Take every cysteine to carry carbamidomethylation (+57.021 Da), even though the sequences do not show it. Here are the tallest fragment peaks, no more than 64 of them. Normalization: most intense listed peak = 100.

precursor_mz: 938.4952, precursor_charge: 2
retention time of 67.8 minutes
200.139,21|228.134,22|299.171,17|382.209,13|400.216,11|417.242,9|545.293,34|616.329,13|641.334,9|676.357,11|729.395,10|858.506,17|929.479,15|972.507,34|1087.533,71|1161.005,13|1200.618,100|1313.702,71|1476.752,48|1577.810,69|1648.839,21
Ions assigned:
417.242 → y3
616.329 → y5
972.507 → y8
1087.533 → y9
1200.618 → y10
1313.702 → y11
1476.752 → y12
1577.810 → y13
1648.839 → y14
228.134 → b2
299.171 → b3
400.216 → b4
676.357 → b6
382.209 → b4-H2O
200.139 → a2
929.479 → precursor-H2O^2+
Interpretation: NLATYLLDNELAQEIR - 99%
Mods: none | Calculated mass: 1874.9738 Da | Error: +1.1 ppm | Intensity explained: 87% | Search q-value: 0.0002 | Protein match: LD23561p (Dmel\CG5854, Q9VCF8) | Organism: Drosophila melanogaster | Precursor neutral mass: 1874.976 Da | Order taken from the database: N1-L2, N9-L11, A12-Q13, E14-R16

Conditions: organism=Drosophila melanogaster. Digestion protease: trypsin. What were the spectra measured on? Orbitrap Fusion Lumos.